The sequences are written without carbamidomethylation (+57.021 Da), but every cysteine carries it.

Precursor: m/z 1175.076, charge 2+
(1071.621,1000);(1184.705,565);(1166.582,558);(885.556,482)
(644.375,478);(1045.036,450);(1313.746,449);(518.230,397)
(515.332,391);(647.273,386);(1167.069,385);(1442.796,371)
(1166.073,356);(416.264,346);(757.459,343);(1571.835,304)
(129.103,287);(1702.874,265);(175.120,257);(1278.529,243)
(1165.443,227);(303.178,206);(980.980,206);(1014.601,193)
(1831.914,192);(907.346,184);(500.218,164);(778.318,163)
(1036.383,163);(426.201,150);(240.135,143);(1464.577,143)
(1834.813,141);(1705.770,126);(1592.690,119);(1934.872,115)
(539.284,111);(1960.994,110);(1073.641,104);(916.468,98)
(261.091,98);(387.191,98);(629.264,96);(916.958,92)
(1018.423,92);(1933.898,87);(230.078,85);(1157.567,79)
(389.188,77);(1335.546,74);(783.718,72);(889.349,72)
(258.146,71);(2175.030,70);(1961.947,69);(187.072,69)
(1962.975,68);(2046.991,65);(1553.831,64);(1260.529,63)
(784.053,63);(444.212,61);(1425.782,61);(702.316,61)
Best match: MEKEEMEEELGEKIEVLQR (confidence 99%)
Elemental formula: C98H165N25O37S2 | Share of listed intensity explained: 80% | From protein: Cingulin (CGN, Q9P2M7) | Measured neutral mass: 2348.137 Da
Explained peaks: 175.120 [y1], 187.072 [internal GE], 240.135 [internal EK-H2O], 258.146 [internal EK], 261.091 [b2], 303.178 [y2], 387.191 [internal EKE], 389.188 [b3], 416.264 [y3], 500.218 [b4-H2O], 515.332 [y4], 518.230 [b4], 629.264 [b5-H2O], 644.375 [y5], 647.273 [b5], 757.459 [y6], 778.318 [b6], 885.556 [y7], 889.349 [b7-H2O], 916.468 [y15++], 980.980 [y16++], 1014.601 [y8], 1045.036 [y17++], 1071.621 [y9], 1165.443 [b9], 1166.073 [prec-H2O++], 1166.582 [prec-H2O++ 13C], 1184.705 [y10], 1260.529 [b10-H2O], 1278.529 [b10], 1313.746 [y11], 1335.546 [b11], 1442.796 [y12], 1553.831 [y13-H2O], 1571.835 [y13], 1592.690 [b13], 1702.874 [y14], 1705.770 [b14], 1831.914 [y15], 1834.813 [b15], 1933.898 [b16], 2175.030 [b18]

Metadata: The sample derives from Homo sapiens. Digestion was done with trypsin. MS/MS fragmentation: HCD.